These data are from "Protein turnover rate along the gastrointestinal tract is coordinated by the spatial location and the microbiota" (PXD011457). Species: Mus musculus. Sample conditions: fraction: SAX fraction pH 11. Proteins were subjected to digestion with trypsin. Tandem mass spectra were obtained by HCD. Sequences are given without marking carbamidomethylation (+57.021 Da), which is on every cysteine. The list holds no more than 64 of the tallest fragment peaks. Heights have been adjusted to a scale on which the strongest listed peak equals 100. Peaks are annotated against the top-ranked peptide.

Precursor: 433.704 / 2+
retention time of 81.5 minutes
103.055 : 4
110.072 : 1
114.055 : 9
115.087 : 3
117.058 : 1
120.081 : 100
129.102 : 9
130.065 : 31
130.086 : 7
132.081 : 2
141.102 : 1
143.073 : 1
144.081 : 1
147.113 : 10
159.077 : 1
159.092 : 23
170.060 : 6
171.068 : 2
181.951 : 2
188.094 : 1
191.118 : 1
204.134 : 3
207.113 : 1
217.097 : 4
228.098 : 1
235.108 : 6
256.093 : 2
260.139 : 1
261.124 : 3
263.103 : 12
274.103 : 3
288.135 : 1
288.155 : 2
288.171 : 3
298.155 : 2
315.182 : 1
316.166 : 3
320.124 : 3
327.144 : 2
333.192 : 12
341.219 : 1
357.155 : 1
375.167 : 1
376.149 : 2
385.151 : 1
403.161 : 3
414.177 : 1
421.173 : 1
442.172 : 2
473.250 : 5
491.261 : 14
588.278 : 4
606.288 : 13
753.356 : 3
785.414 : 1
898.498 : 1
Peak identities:
120.081	F immonium
159.092	W immonium
491.261	y4
606.288	y5
333.192	y2
263.103	internal-FD
147.113	y1
129.102	y1-H2O
114.055	b1
130.086	y1-NH3
235.108	internal-FD-CO
473.250	y4-H2O
588.278	y5-H2O
261.124	b2
320.124	internal-FDG
274.103	internal-DGT
753.356	y6
316.166	y2-NH3
376.149	b3
256.093	internal-DGT-H2O
260.139	internal-TW-CO
421.173	internal-FDGT
288.135	internal-TW
159.077	internal-GT
315.182	y2-H2O
Best hit: (ac)-AFDGTWK (almost certain, 99%)
Modified residues: acetylation on the N-terminus
Chemical formula: C41H55N9O12
Calculated monoisotopic mass: 865.3970 Da
Share of listed intensity explained: 74%
Source protein: Fatty acid-binding protein, intestinal (Fabp2, P55050)
Organism: Mus musculus
Precursor neutral mass: 865.393 Da
Order not fixed by the main ion series: G4-T5